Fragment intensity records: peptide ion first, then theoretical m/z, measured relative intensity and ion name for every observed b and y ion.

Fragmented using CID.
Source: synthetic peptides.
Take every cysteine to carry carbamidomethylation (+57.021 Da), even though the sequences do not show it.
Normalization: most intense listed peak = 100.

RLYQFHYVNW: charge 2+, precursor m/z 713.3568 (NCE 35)
319.140	25	y2
418.208	5	y3
423.224	58	b6(2+)
433.256	4	b3
504.756	68	b7(2+)
554.290	63	b8(2+)
561.314	16	b4
581.272	10	y4
611.312	100	b9(2+)
718.331	2	y5
845.442	61	b6
865.399	5	y6
993.458	1	y7
1008.505	33	b7
1107.573	58	b8
1156.521	1	y8
1221.616	3	b9

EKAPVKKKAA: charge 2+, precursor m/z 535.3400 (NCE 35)
258.145	8	b2
289.187	8	y3
329.182	38	b3
371.253	8	y7(2+)
406.771	19	y8(2+)
417.282	12	y4
426.235	8	b4
455.298	62	b8(2+)
470.819	65	y9(2+)
490.816	58	b9(2+)
525.303	8	b5
545.377	15	y5
644.445	8	y6
653.398	12	b6
741.498	100	y7
781.493	15	b7
812.535	65	y8

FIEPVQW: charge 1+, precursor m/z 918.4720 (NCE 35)
333.156	6	y2
390.202	2	b3
529.277	100	y4
586.324	10	b5
658.320	12	y5
714.382	66	b6

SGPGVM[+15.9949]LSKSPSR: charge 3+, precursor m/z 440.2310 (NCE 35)
461.245	10	y8(2+)
510.779	14	y9(2+)
539.290	29	y10(2+)
587.816	100	y11(2+)
616.327	5	y12(2+)

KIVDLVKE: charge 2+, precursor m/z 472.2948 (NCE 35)
148.060	11	y1
228.644	7	b4(2+)
242.186	9	b2
244.658	1	y4(2+)
276.155	46	y2
341.255	11	b3
375.224	14	y3
398.768	8	b7(2+)
408.247	15	y7(2+)
456.282	43	b4
488.308	35	y4
569.366	13	b5
603.335	24	y5
668.434	100	b6
702.403	88	y6
796.529	30	b7
815.487	67	y7

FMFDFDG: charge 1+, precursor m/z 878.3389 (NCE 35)
279.116	4	b2
338.135	3	y3
426.185	8	b3
453.162	4	y4
541.212	35	b4
600.230	27	y5
688.280	71	b5
731.271	3	y6
803.307	100	b6

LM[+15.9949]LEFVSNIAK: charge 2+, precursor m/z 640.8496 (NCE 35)
218.150	4	y2
261.127	29	b2
331.234	2	y3
374.211	13	b3
445.277	8	y4
503.253	16	b4
532.309	34	y5
584.308	16	y10(2+)
631.377	25	y6
650.322	5	b5
749.390	15	b6
778.446	49	y7
836.422	3	b7
907.488	40	y8
950.465	2	b8
1020.572	100	y9
1063.549	7	b9
1134.586	5	b10

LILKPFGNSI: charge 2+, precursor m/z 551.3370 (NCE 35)
219.134	8	y2
227.175	37	b2
333.177	1	y3
340.259	14	b3
390.198	2	y4
438.253	14	y8(2+)
442.274	6	b8(2+)
468.354	8	b4
485.790	43	b9(2+)
494.795	55	y9(2+)
537.267	2	y5
634.320	20	y6
712.476	6	b6
762.414	25	y7
769.497	3	b7
875.499	100	y8
883.540	11	b8
970.572	9	b9
988.583	2	y9

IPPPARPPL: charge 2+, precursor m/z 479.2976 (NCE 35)
211.144	19	b2
308.197	2	b3
326.207	4	y3
374.229	82	y7(2+)
405.250	1	b4
413.750	6	b8(2+)
422.756	100	y8(2+)
650.398	7	y6
747.451	78	y7

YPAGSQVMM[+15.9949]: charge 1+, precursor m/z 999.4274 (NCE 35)
297.094	8	y2
332.160	3	b3
389.182	3	b4
396.162	5	y3
476.214	4	b5
524.221	7	y4
604.273	38	b6
611.253	5	y5
668.274	34	y6
703.341	94	b7
739.311	15	y7
834.381	100	b8
836.364	23	y8

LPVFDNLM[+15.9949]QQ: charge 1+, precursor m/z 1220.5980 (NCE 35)
422.170	4	y3
535.254	4	y4
572.308	4	b5
649.297	14	y5
686.351	15	b6
764.324	13	y6
799.435	19	b7
911.393	8	y7
946.470	35	b8
1010.461	17	y8
1074.529	100	b9
1107.514	4	y9